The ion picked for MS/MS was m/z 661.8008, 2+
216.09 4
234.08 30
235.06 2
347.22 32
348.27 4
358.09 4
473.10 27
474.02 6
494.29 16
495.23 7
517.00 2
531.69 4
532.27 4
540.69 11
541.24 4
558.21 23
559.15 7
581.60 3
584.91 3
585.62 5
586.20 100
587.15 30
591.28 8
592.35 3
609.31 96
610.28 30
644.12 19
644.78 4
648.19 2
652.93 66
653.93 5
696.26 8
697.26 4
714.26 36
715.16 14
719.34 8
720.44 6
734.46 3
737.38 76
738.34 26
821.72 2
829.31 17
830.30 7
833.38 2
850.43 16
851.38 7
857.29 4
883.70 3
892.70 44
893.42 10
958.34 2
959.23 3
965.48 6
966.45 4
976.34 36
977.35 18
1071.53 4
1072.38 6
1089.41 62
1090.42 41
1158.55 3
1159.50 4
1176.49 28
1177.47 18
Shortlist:
* AREDIDM[+15.9949]QLSE, 0.30
Neutral mass: 1321.587 Da
Assignments: p-H2O++ 652.93; b7-H2O 829.31; y7-H2O 833.38; b8-NH3 958.34; b9-NH3 1071.53; b10-NH3 1158.55

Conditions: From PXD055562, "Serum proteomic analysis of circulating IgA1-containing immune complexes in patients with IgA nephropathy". Taxonomy: Homo sapiens. The sample: material: blood serum; extract: monomeric IgA1 fraction. For digestion, trypsin was used. Instrument = LTQ Orbitrap Velos. Expect fragment mass errors of up to 0.5 m/z.